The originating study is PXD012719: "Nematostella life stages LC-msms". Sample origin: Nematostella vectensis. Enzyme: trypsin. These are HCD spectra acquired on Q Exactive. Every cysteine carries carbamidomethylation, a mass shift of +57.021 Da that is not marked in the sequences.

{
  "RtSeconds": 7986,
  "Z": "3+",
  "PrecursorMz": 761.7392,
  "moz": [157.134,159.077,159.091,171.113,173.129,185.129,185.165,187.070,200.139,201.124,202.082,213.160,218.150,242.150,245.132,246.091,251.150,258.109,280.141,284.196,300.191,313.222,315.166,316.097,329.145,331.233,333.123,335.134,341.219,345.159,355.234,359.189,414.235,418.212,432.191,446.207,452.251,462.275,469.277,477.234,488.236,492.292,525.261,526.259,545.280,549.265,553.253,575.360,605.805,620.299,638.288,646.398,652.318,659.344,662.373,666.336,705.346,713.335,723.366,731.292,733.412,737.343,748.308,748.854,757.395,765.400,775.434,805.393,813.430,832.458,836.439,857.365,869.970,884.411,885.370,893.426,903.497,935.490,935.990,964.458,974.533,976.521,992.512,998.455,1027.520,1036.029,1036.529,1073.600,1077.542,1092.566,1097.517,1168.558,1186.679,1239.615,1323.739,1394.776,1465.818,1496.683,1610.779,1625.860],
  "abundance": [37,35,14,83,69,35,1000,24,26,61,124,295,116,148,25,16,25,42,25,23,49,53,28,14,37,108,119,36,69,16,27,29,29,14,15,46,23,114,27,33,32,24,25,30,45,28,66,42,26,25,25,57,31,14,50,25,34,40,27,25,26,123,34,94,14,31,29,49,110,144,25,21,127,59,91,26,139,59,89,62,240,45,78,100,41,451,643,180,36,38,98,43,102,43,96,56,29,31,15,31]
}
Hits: {"VISNMLCAAHLVAAGEALMLAK": 0.99}
Calculated monoisotopic mass: 2282.1949 Da
Precursor error: +0.4 ppm
Bonds covered: 20 of 21
Protein match: 3-hydroxyisobutyrate dehydrogenase (NEMVEDRAFT_v1g238019, A7RG59)
Organism: Nematostella vectensis
Neutral mass: 2282.196 Da
Stretches of unproven order: A21-K22
Fragment ions:
157.134 int. AL-CO
159.077 int. GE-CO
171.113 int. VA
185.129 int. AL
185.165 a2+
187.070 int. GE
200.139 y2-H2O+
201.124 y2-NH3+
202.082 int. SN
213.160 b2+
218.150 y2+
242.150 int. VAA
245.132 int. ML
246.091 int. NM
251.150 int. HL
258.109 int. AGE
280.141 int. AAH
284.196 int. LVA
300.191 b3+
313.222 y3-H2O+
315.166 int. ISN
329.145 int. AAGE
331.233 y3+
333.123 int. SNM
345.159 int. LCA
355.234 int. LVAA
414.235 b4+
446.207 int. ISNM
452.251 y9++
462.275 y4+
545.280 b5+
549.265 b10++
575.360 y5+
605.805 b11++
646.398 y6+
662.373 y13++
733.412 y15++
775.434 y7+
813.430 y16++
832.458 y8+
869.970 y17++
903.497 y9+
935.490 y18++
935.990 y18++ iso1
974.533 y10+
992.512 y19++
1027.520 y20-NH3++
1036.029 y20++
1036.529 y20++ iso1
1073.600 y11+
1092.566 y21++
1097.517 b10+
1186.679 y12+
1323.739 y13+
1394.776 y14+
1465.818 y15+
1625.860 y16+